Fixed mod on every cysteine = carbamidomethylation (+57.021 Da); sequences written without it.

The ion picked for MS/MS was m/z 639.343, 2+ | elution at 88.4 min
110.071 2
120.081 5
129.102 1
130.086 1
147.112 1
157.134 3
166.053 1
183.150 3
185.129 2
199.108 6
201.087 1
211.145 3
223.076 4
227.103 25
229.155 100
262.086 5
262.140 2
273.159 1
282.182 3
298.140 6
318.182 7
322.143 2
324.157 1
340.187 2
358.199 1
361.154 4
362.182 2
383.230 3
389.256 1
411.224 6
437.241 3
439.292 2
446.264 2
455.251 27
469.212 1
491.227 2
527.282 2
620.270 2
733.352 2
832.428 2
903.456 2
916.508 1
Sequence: (-17.03)-QLHEELVALDK
Estimated confidence: strong, 90%
Modified residues: cyclisation to pyroglutamate on the N-terminus | Molecular formula: C57H92N14O19 | Calculated mass: 1276.6663 Da | Share of listed intensity explained: 10% | Backbone bonds with an ion: 9 of 10 | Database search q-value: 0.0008 | Source protein: Carnitine O-palmitoyltransferase 2, mitochondrial (cpt2, Q5U3U3) | Measured neutral mass: 1276.671 Da
Fragment assignments: 110.071 = Imm-H | 129.102 = y1-H2O | 130.086 = y1-NH3 | 147.112 = y1 | 262.140 = y2 | 358.199 = y3-NH3 | 362.182 = b3 | 446.264 = y4 | 491.227 = b4 | 527.282 = y9++ | 620.270 = b5 | 733.352 = b6 | 832.428 = b7 | 903.456 = b8 | 916.508 = y8

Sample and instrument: The sample analysed here came from Danio rerio. Tissue lysis in NP-40 buffer, reduction/alkylation, protein aggregation capture on magnetic beads, trypsin/LysC digestion, C18 desalting; nanoLC 50 cm C18, 195 min gradient, Orbitrap Exploris 480 DDA Top15 HCD. Experimental condition: material: gut; genotype: wild type. The peptides result from digestion with trypsin. MS2 spectra: HCD, acquired on Orbitrap Exploris 480.